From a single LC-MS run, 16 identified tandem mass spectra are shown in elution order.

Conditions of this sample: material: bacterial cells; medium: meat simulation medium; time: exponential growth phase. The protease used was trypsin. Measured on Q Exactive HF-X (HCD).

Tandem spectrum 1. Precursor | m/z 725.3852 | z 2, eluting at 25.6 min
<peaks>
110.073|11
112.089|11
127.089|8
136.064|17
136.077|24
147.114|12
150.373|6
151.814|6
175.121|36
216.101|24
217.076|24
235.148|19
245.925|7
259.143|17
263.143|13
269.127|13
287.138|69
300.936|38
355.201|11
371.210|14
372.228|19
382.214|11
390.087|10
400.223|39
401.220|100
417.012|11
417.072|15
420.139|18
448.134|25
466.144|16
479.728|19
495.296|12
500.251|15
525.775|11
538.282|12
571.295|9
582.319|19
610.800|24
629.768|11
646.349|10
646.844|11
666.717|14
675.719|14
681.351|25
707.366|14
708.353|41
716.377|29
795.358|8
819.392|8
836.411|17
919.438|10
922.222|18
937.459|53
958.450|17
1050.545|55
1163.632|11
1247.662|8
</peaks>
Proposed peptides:
  TGGAILTQHAESHK	near certain, 99%
Mods: none | Formula: C61H100N20O21 | Share of listed intensity explained: 45% | Neutral mass: 1448.756 Da
Peak annotations: 287.138 -> b4; 1050.545 -> y9; 937.459 -> y8; 708.353 -> y6; 400.223 -> b5; 716.377 -> precursor-H2O²⁺; 216.101 -> b3; 372.228 -> a5; 582.319 -> y10²⁺; 259.143 -> a4; 836.411 -> y7; 500.251 -> y4; 371.210 -> y3; 269.127 -> b4-H2O; 495.296 -> b6-H2O; 147.114 -> y1; 525.775 -> y9²⁺; 1163.632 -> y10; 110.073 -> imm H; 382.214 -> b5-H2O; 646.349 -> y12²⁺; 571.295 -> y5; 819.392 -> y7-NH3

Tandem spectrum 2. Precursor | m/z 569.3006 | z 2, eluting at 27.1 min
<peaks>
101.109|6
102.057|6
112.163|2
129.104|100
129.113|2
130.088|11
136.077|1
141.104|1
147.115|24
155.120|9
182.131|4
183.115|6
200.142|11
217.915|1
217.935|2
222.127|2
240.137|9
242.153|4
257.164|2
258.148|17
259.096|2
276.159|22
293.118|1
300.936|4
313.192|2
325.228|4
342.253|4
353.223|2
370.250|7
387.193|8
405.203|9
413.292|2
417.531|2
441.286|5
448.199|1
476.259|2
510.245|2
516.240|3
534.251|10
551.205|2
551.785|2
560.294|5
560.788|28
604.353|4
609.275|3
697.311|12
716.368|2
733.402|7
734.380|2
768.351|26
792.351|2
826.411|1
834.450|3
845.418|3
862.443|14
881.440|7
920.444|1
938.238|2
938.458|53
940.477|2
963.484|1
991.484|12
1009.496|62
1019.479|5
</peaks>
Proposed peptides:
  KAGLAYEEEK	near certain, 99%
Mods: none | Formula: C50H80N12O18 | Share of listed intensity explained: 91% | Neutral mass: 1136.587 Da
Peak annotations: 129.104 -> y1-H2O; 1009.496 -> y9; 938.458 -> y8; 560.788 -> precursor-NH3²⁺; 768.351 -> y6; 147.115 -> y1; 276.159 -> y2; 258.148 -> y2-H2O; 862.443 -> b8; 697.311 -> y5; 991.484 -> b9; 130.088 -> y1-NH3; 200.142 -> b2; 534.251 -> y4; 405.203 -> y3; 240.137 -> b3-NH3; 387.193 -> y3-H2O; 733.402 -> b7; 881.440 -> y7; 370.250 -> b4; 183.115 -> b2-NH3; 102.057 -> imm E; 101.109 -> a1; 560.294 -> precursor-H2O²⁺; 441.286 -> b5; 604.353 -> b6; 182.131 -> b2-H2O; 342.253 -> a4; 242.153 -> int. AGL; 516.240 -> y4-H2O; 834.450 -> a8; 845.418 -> b8-NH3; 716.368 -> b7-NH3; 259.096 -> int. EE; 413.292 -> a5; 257.164 -> b3; 313.192 -> int. AGLA; 551.205 -> int. YEEE; 353.223 -> b4-NH3; 963.484 -> a9; 293.118 -> int. YE; 920.444 -> y8-H2O; 136.077 -> imm Y

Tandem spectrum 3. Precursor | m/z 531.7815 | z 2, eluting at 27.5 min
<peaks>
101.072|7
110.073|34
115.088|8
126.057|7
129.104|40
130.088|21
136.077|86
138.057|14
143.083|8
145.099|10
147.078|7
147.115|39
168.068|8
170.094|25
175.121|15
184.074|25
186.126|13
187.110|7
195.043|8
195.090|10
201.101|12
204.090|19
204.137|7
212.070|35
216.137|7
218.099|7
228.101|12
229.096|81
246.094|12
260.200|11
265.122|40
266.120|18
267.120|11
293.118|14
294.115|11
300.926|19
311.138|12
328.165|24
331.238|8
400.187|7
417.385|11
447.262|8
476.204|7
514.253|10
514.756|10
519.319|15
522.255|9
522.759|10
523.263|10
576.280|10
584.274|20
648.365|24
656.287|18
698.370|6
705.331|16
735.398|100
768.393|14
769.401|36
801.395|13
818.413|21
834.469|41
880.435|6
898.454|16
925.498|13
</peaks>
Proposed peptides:
  NNVSESTAIK	near certain, 99%
Mods: none | Formula: C43H75N13O18 | Share of listed intensity explained: 39% | Neutral mass: 1061.548 Da
Peak annotations: 735.398 -> y7; 229.096 -> b2; 834.469 -> y8; 129.104 -> y1-H2O; 147.115 -> y1; 212.070 -> b2-NH3; 648.365 -> y6; 328.165 -> b3; 130.088 -> y1-NH3; 519.319 -> y5; 201.101 -> a2; 311.138 -> b3-NH3; 260.200 -> y2; 523.263 -> precursor-NH3²⁺; 331.238 -> y3

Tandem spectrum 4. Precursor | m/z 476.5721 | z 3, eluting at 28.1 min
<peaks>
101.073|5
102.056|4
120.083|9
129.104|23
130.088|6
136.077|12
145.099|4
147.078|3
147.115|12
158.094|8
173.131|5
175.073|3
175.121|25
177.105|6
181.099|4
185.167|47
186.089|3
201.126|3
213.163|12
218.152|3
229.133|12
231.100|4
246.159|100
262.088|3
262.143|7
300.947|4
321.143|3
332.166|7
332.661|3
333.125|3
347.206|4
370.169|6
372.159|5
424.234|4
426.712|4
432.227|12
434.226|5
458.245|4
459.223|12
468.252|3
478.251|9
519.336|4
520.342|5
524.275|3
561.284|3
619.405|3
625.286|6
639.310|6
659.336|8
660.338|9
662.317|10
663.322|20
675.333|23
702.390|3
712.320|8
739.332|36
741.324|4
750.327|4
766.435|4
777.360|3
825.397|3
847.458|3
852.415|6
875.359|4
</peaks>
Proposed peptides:
  KMATQTQDYVDK	very likely, 90%
Mods: none | Formula: C60H98N16O22S | Share of listed intensity explained: 15% | Neutral mass: 1426.694 Da
Peak annotations: 129.104 -> y1-H2O; 432.227 -> b4; 136.077 -> imm Y; 147.115 -> y1; 262.143 -> y2; 639.310 -> y5; 130.088 -> y1-NH3; 101.073 -> imm Q; 750.327 -> y6-NH3; 524.275 -> y4

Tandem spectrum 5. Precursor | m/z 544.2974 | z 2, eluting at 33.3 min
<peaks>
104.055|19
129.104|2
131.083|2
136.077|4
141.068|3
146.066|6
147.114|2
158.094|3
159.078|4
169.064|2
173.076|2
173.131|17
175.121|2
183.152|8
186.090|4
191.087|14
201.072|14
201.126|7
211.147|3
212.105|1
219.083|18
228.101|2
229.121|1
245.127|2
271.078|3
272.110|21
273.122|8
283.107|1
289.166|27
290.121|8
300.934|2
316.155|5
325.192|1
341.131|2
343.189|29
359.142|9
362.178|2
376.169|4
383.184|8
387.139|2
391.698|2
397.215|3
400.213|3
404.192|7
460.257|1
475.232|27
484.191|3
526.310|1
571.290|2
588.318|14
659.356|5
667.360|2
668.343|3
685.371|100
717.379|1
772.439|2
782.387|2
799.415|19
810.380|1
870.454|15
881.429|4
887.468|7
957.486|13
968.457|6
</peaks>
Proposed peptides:
  SLDLAQNAQK	very likely, 90%
Mods: none | Formula: C45H78N14O17 | Share of listed intensity explained: 12% | Neutral mass: 1086.580 Da
Peak annotations: 173.131 -> a2; 588.318 -> y5; 887.468 -> y8; 201.126 -> b2; 316.155 -> b3; 659.356 -> y6; 772.439 -> y7; 571.290 -> y5-NH3; 147.114 -> y1; 129.104 -> y1-H2O; 460.257 -> y4

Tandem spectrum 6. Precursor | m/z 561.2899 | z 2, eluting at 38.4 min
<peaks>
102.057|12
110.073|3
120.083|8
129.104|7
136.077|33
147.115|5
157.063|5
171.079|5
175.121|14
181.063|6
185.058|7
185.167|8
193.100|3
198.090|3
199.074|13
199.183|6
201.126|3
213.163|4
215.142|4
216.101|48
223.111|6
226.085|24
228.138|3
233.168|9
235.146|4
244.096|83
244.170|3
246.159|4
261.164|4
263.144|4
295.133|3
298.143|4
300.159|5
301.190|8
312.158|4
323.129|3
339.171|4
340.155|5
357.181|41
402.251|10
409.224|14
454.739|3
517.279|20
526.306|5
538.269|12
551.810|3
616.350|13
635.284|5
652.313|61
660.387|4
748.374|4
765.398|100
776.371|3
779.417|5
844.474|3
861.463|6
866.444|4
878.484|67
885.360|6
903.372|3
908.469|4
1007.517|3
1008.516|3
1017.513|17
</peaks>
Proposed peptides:
  NEIINEYAR	near certain, 99%
Mods: none | Formula: C48H76N14O17 | Share of listed intensity explained: 68% | Neutral mass: 1120.565 Da
Peak annotations: 765.398 -> y6; 244.096 -> b2; 878.484 -> y7; 652.313 -> y5; 216.101 -> a2; 357.181 -> b3; 136.077 -> imm Y; 226.085 -> b2-H2O; 409.224 -> y3; 175.121 -> y1; 538.269 -> y4; 102.057 -> imm E; 861.463 -> y7-NH3; 340.155 -> b3-NH3; 635.284 -> y5-NH3; 246.159 -> y2; 339.171 -> b3-H2O; 748.374 -> y6-NH3; 228.138 -> int. IN

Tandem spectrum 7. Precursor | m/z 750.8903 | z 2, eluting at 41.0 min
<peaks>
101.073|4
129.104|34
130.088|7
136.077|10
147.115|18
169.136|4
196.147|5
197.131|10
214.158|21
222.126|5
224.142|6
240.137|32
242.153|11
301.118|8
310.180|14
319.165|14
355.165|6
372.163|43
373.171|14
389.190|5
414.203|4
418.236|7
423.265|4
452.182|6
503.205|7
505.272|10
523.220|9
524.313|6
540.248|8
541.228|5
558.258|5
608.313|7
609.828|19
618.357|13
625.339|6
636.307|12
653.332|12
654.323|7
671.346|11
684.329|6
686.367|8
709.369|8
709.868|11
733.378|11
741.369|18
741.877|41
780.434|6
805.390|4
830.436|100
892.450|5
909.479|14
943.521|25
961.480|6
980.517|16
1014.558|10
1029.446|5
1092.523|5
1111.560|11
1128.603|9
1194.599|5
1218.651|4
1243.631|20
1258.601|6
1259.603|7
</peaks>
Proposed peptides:
  EKDNALPDLSVGDK	near certain, 99%
Mods: none | Formula: C63H105N17O25 | Share of listed intensity explained: 54% | Neutral mass: 1499.766 Da
Peak annotations: 830.436 -> y8; 741.877 -> precursor-H2O²⁺; 129.104 -> y1-H2O; 240.137 -> b2-H2O; 943.521 -> y9; 1243.631 -> y12; 147.115 -> y1; 319.165 -> y3; 618.357 -> y6; 653.332 -> b6-H2O; 671.346 -> b6; 733.378 -> y7; 1014.558 -> y10; 505.272 -> y5; 1128.603 -> y11; 540.248 -> b5-H2O; 301.118 -> int. DNA; 686.367 -> y13²⁺; 130.088 -> y1-NH3; 418.236 -> y4; 654.323 -> b6-NH3; 355.165 -> b3-H2O; 541.228 -> b5-NH3; 558.258 -> b5; 414.203 -> int. DNAL
Further peaks fit a co-eluting peptide: QLM(ox)MAEQQTLYK, 2+, precursor 750.38. Ions: 242.153 -> b2; 310.180 -> y2; 389.190 -> b3; 423.265 -> y3; 524.313 -> y4; 780.434 -> y6; 909.479 -> y7; 980.517 -> y8; 1111.560 -> y9; 1258.601 -> y10

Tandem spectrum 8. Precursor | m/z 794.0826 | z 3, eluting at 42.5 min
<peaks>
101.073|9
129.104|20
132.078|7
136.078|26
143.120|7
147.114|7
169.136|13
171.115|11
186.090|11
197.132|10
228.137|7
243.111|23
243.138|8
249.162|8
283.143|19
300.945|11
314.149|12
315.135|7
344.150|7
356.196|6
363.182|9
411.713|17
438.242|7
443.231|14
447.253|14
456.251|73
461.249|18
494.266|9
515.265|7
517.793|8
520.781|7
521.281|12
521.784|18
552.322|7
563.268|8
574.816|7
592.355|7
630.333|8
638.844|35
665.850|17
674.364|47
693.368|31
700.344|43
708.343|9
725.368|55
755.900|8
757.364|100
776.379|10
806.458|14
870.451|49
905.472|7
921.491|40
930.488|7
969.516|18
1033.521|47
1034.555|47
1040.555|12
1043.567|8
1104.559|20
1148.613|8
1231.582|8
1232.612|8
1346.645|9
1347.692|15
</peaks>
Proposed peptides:
  KANEPANPVINQAYIGPM(ox)PPDK	near certain, 99%
Mods: oxidation on M18 | Formula: C105H166N28O33S | Share of listed intensity explained: 80% | Neutral mass: 2379.226 Da
Peak annotations: 757.364 -> y7; 456.251 -> y4; 725.368 -> b7; 870.451 -> y8; 674.364 -> b13²⁺; 1033.521 -> y9; 700.344 -> y6; 921.491 -> b9; 638.844 -> b12²⁺; 693.368 -> y7-CH4SO; 136.078 -> imm Y; 243.111 -> int. NQ; 1104.559 -> y10; 129.104 -> y1-H2O; 283.143 -> int. PAN; 461.249 -> b9²⁺; 969.516 -> y18²⁺; 411.713 -> b8²⁺; 665.850 -> b13-NH3²⁺; 443.231 -> b4; 169.136 -> int. PV-CO; 1040.555 -> y10-CH4SO; 314.149 -> int. NQA; 171.115 -> int. IG; 186.090 -> int. AN; 197.132 -> int. PV; 1346.645 -> y12; 708.343 -> b7-NH3; 101.073 -> imm Q; 363.182 -> b7²⁺; 630.333 -> b12-NH3²⁺; 517.793 -> b10²⁺; 1148.613 -> b11; 1232.612 -> y11; 755.900 -> b14²⁺; 552.322 -> int. PVINQ; 438.242 -> y4-H2O; 147.114 -> y1; 315.135 -> int. ANE; 143.120 -> int. IG-CO; 228.137 -> int. IN; 574.816 -> b11²⁺; 592.355 -> int. PANPVI; 356.196 -> int. INQ

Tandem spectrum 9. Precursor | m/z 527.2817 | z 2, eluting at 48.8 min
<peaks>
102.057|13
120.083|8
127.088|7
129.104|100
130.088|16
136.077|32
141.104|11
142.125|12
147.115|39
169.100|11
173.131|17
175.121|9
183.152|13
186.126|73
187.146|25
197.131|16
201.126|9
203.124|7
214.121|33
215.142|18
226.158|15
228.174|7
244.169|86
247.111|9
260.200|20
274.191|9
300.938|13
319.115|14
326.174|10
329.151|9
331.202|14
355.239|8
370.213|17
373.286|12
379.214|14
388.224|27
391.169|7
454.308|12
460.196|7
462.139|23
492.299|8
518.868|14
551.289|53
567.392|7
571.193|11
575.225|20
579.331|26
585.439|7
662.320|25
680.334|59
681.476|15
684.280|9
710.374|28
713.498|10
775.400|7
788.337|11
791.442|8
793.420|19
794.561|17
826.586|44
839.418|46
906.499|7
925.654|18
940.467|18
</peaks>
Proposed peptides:
  LTEMSLGFR	near certain, 99%
Mods: none | Formula: C46H76N12O14S | Share of listed intensity explained: 19% | Neutral mass: 1052.549 Da
Peak annotations: 839.418 -> y7; 710.374 -> y6; 579.331 -> y5; 187.146 -> a2; 940.467 -> y8; 215.142 -> b2; 197.131 -> b2-H2O; 379.214 -> y3; 102.057 -> imm E; 326.174 -> b3-H2O; 175.121 -> y1; 120.083 -> imm F; 492.299 -> y4
Further peaks fit a co-eluting peptide: KVLQLVILK, 2+, precursor 527.38. Ions: 147.115 -> y1; 228.174 -> b2; 260.200 -> y2; 373.286 -> y3; 585.439 -> y5; 681.476 -> b6; 713.498 -> y6; 794.561 -> b7; 826.586 -> y7; 925.654 -> y8

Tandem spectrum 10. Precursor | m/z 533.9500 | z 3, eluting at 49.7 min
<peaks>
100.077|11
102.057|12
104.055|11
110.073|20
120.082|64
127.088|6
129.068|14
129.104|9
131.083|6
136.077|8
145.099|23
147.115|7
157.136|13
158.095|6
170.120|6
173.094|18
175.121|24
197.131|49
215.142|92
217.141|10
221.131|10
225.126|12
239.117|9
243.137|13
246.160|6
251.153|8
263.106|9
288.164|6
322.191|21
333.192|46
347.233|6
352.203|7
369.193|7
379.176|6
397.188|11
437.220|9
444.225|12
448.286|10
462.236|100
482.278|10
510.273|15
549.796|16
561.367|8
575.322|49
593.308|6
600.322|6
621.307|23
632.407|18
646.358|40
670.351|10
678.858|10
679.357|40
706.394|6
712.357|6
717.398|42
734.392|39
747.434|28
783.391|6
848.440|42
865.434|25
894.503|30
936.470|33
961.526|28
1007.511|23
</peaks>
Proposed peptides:
  EIGTTHLMAAIESAR	near certain, 99%
Mods: none | Formula: C67H114N20O23S | Share of listed intensity explained: 63% | Neutral mass: 1598.828 Da
Peak annotations: 462.236 -> y4; 215.142 -> a2; 575.322 -> y5; 333.192 -> y3; 717.398 -> y7; 848.440 -> y8; 646.358 -> y6; 679.357 -> y13²⁺; 734.392 -> b7-H2O; 936.470 -> b9-H2O; 961.526 -> y9; 865.434 -> b8-H2O; 175.121 -> y1; 1007.511 -> b10-H2O; 621.307 -> b6-H2O; 110.073 -> imm H; 549.796 -> y10²⁺; 243.137 -> b2; 225.126 -> b2-H2O; 102.057 -> a1; 444.225 -> y4-H2O; 397.188 -> int. GTTH; 104.055 -> imm M; 670.351 -> y13-H2O²⁺; 239.117 -> int. TH; 251.153 -> int. HL; 352.203 -> int. THL; 158.095 -> y1-NH3; 288.164 -> y5²⁺; 600.322 -> y11²⁺; 246.160 -> y2
Further peaks fit a co-eluting peptide: ATFDALTSLK, 2+, precursor 533.80. Ions: 147.115 -> y1; 173.094 -> b2; 347.233 -> y3; 448.286 -> y4; 561.367 -> y5; 632.407 -> y6; 747.434 -> y7; 894.503 -> y8

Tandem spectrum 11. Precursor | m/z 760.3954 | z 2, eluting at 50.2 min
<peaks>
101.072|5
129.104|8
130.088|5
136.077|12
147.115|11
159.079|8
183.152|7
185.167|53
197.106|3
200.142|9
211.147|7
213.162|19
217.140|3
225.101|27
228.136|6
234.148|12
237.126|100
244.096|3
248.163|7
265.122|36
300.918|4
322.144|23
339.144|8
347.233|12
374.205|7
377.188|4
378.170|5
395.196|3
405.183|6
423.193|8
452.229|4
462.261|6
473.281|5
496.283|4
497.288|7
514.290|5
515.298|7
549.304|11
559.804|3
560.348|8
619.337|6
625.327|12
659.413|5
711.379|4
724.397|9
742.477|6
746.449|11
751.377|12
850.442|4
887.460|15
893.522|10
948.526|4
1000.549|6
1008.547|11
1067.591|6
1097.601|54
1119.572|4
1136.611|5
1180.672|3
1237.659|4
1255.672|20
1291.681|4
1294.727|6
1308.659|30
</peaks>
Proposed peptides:
  TYGTPLYVYDVTK	near certain, 99%
Mods: none | Formula: C72H106N14O22 | Share of listed intensity explained: 57% | Neutral mass: 1518.776 Da
Peak annotations: 237.126 -> a2; 1097.601 -> y9; 265.122 -> b2; 322.144 -> b3; 1255.672 -> y11; 887.460 -> y7; 347.233 -> y3; 136.077 -> imm Y; 625.327 -> y5; 751.377 -> int. PLYVYD; 147.115 -> y1; 549.304 -> y9²⁺; 724.397 -> y6; 423.193 -> b4; 159.079 -> int. GT; 129.104 -> y1-H2O; 211.147 -> int. PL; 183.152 -> int. PL-CO; 248.163 -> y2; 619.337 -> y11-H2O²⁺; 1000.549 -> y8; 405.183 -> b4-H2O; 462.261 -> y4; 378.170 -> int. VYD; 473.281 -> int. PLYV; 130.088 -> y1-NH3; 1237.659 -> y11-H2O; 395.196 -> a4
Further peaks fit a co-eluting peptide: VIGDQDFSVNVISK, 2+, precursor 760.91. Ions: 213.162 -> b2; 234.148 -> y2; 560.348 -> y5; 659.413 -> y6; 746.449 -> y7; 893.522 -> y8; 1008.547 -> y9; 1136.611 -> y10; 1308.659 -> y12

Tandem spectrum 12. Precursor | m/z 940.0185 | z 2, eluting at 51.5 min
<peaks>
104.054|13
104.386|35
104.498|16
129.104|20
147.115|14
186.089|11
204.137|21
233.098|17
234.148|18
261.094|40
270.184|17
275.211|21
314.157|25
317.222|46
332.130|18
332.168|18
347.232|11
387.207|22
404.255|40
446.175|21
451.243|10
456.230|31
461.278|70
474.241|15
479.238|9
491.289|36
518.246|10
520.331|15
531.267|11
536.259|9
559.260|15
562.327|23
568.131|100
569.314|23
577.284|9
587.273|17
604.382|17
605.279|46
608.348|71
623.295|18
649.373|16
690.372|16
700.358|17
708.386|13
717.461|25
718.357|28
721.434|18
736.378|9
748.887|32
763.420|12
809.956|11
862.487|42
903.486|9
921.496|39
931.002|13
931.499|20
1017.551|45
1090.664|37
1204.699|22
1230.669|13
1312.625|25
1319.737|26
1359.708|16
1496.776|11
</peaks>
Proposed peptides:
  VGIIHENVPNMISQISK	near certain, 99%
Mods: none | Formula: C82H139N23O25S | Share of listed intensity explained: 27% | Neutral mass: 1878.022 Da
Peak annotations: 1017.551 -> y9; 862.487 -> b8; 748.887 -> y13²⁺; 456.230 -> int. PNMI; 314.157 -> int. MIS-H2O; 562.327 -> y5; 129.104 -> a2; 931.499 -> precursor-NH3²⁺; 332.168 -> int. MIS; 234.148 -> y2; 270.184 -> b3; 649.373 -> b6; 1359.708 -> y12; 520.331 -> b5; 147.115 -> y1; 1230.669 -> y11; 104.054 -> imm M; 763.420 -> b7; 347.232 -> y3; 1496.776 -> y13
Further peaks fit a co-eluting peptide: MEANLDNPYILITDKK, 2+, precursor 939.50. Ions: 261.094 -> b2; 275.211 -> y2; 332.130 -> b3; 446.175 -> b4; 491.289 -> y4; 559.260 -> b5; 717.461 -> y6; 1090.664 -> y9; 1319.737 -> y11

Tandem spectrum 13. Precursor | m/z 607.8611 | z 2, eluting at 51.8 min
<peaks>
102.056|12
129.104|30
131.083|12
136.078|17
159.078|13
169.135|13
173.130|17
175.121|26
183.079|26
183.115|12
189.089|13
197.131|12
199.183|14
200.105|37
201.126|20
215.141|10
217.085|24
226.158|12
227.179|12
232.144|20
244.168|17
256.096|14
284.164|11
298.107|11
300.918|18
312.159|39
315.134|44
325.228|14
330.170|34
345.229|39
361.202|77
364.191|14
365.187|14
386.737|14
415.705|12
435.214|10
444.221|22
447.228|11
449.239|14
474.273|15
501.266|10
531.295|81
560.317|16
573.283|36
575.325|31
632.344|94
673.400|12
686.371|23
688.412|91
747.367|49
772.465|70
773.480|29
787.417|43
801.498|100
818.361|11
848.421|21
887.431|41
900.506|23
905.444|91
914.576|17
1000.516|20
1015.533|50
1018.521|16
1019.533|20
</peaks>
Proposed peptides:
  LSELPLLTNSK	very likely, 90%
Mods: none | Formula: C54H95N13O18 | Share of listed intensity explained: 15% | Neutral mass: 1213.708 Da
Peak annotations: 772.465 -> y7; 312.159 -> b3-H2O; 330.170 -> b3; 129.104 -> y1-H2O; 201.126 -> b2; 173.130 -> a2; 449.239 -> y4; 386.737 -> y7²⁺; 183.115 -> b2-H2O; 102.056 -> imm E
Further peaks fit a co-eluting peptide: KPVSYLLLGTDTGELGR, 3+, precursor 607.01. Ions: 175.121 -> y1; 226.158 -> b2; 232.144 -> y2; 325.228 -> b3; 345.229 -> y3; 474.273 -> y4; 531.295 -> y5; 575.325 -> b5; 632.344 -> y6; 688.412 -> b6; 747.367 -> y7; 801.498 -> b7; 848.421 -> y8; 905.444 -> y9; 914.576 -> b8

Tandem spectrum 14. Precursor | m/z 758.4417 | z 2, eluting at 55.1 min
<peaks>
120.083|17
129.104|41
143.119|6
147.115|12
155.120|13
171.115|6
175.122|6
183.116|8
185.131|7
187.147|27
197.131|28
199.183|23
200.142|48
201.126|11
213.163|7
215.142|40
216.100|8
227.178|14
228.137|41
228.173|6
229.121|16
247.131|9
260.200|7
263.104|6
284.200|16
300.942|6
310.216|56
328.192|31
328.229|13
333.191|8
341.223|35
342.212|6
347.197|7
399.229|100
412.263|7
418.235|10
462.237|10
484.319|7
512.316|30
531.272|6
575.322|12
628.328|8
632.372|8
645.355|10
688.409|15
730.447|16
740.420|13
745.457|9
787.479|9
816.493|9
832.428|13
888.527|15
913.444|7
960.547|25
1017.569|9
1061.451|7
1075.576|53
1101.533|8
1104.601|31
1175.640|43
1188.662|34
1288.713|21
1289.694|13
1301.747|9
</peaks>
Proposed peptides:
  ITIIDGSALTLAAEK	near certain, 99%
Mods: none | Formula: C67H118N16O23 | Share of listed intensity explained: 42% | Neutral mass: 1514.869 Da
Peak annotations: 399.229 -> int. IIDG; 310.216 -> b3-H2O; 1075.576 -> y11; 129.104 -> y1-H2O; 215.142 -> b2; 1188.662 -> y12; 197.131 -> b2-H2O; 187.147 -> a2; 960.547 -> y10; 328.229 -> b3; 147.115 -> y1; 418.235 -> y4; 816.493 -> y8; 745.457 -> y7; 1301.747 -> y13; 632.372 -> y6; 216.100 -> int. GSA; 347.197 -> y3
Further peaks fit a co-eluting peptide: NLLASETVILETGR, 2+, precursor 758.43. Ions: 175.122 -> y1; 228.137 -> b2; 333.191 -> y3; 341.223 -> b3; 412.263 -> b4; 462.237 -> y4; 575.322 -> y5; 688.409 -> y6; 787.479 -> y7; 888.527 -> y8; 1017.569 -> y9; 1104.601 -> y10; 1175.640 -> y11

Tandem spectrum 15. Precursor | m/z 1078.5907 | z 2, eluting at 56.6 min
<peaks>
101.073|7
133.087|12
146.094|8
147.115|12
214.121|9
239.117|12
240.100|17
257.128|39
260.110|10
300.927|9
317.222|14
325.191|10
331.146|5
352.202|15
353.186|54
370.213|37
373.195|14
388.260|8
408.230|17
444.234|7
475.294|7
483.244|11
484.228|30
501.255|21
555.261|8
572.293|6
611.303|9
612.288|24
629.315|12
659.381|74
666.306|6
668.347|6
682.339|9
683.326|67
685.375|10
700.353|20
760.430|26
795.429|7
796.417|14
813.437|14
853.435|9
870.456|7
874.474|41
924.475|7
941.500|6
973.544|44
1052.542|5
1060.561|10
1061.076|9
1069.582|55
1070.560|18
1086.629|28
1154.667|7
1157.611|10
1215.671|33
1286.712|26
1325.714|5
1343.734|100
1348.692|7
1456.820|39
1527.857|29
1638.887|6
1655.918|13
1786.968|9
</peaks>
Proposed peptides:
  QQLMQALGAEIVNTPSSAGIK	near certain, 99%
Mods: none | Formula: C92H158N26O31S | Share of listed intensity explained: 87% | Neutral mass: 2155.167 Da
Peak annotations: 1343.734 -> y14; 659.381 -> y7; 683.326 -> b6-NH3; 1069.582 -> precursor-H2O²⁺; 353.186 -> b3-NH3; 973.544 -> y10; 874.474 -> y9; 257.128 -> b2; 1456.820 -> y15; 370.213 -> b3; 1215.671 -> y12; 484.228 -> b4-NH3; 1527.857 -> y16; 1086.629 -> y11; 760.430 -> y8; 1286.712 -> y13; 612.288 -> b5-NH3; 501.255 -> b4; 700.353 -> b6; 240.100 -> b2-NH3; 352.202 -> b3-H2O; 796.417 -> b7-NH3; 373.195 -> int. QLM; 317.222 -> y3; 813.437 -> b7; 1655.918 -> y17; 239.117 -> b2-H2O; 629.315 -> b5; 147.115 -> y1; 483.244 -> b4-H2O; 260.110 -> int. MQ; 611.303 -> b5-H2O; 853.435 -> b8-NH3; 214.121 -> int. VN; 682.339 -> b6-H2O; 1786.968 -> y18; 388.260 -> y4; 924.475 -> b9-NH3; 444.234 -> int. LMQA; 101.073 -> a1; 475.294 -> y5; 795.429 -> b7-H2O; 870.456 -> b8; 941.500 -> b9; 1638.887 -> y17-NH3; 331.146 -> int. MQA; 1052.542 -> b10-H2O; 1325.714 -> y14-H2O

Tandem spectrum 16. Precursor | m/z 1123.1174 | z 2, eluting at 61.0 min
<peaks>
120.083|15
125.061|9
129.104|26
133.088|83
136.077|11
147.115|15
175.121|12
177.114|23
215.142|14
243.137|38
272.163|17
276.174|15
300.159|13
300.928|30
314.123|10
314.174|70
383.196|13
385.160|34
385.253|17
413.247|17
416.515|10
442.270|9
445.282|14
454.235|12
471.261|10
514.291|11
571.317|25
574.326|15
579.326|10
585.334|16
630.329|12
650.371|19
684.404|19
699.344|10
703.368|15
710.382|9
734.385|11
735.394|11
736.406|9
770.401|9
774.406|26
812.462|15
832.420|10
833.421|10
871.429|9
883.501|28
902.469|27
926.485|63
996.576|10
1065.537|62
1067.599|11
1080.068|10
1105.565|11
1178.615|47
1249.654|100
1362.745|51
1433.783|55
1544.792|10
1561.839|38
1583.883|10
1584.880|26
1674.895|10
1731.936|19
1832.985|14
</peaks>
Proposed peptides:
  IEAVTGLQAIALYQAEENALK	near certain, 99%
Mods: none | Formula: C100H165N25O33 | Share of listed intensity explained: 58% | Neutral mass: 2244.220 Da
Peak annotations: 1249.654 -> y11; 314.174 -> b3; 1065.537 -> y9; 1433.783 -> y13; 1362.745 -> y12; 1178.615 -> y10; 243.137 -> b2; 1561.839 -> y14; 883.501 -> b9; 902.469 -> y8; 129.104 -> y1-H2O; 774.406 -> y7; 571.317 -> b6; 684.404 -> b7; 1731.936 -> y16; 413.247 -> b4; 272.163 -> int. AVT; 812.462 -> b8; 574.326 -> y5; 147.115 -> y1; 703.368 -> y6; 445.282 -> y4; 1832.985 -> y17; 215.142 -> a2; 300.159 -> int. EAV; 136.077 -> imm Y; 514.291 -> b5; 996.576 -> b10; 1544.792 -> y14-NH3